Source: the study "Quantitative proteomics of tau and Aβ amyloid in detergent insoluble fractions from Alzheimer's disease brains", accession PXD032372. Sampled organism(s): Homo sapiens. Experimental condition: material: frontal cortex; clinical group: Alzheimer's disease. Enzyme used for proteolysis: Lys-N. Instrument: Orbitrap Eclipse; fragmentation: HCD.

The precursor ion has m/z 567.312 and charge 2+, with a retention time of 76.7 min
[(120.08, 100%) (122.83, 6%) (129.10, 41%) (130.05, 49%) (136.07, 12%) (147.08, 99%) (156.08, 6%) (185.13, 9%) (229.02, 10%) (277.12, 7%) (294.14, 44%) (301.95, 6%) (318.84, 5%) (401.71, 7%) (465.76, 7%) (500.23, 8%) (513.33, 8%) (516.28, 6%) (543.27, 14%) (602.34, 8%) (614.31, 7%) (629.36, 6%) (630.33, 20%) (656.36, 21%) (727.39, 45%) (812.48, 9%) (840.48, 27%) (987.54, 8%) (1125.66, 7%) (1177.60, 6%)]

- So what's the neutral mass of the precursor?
  It comes to 1132.609 Da, via (m/z − 1.00728) × 2.

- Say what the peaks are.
  120.08,imm. F
130.05,y1-NH3+
147.08,y1+
185.13,internal AI
277.12,y2-NH3+
294.14,y2+
543.27,b5+
656.36,b6+
727.39,b7+
812.48,a8+
840.48,b8+
987.54,b9+

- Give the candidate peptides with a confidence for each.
  1) KVDEAIALFQ | firm, 99%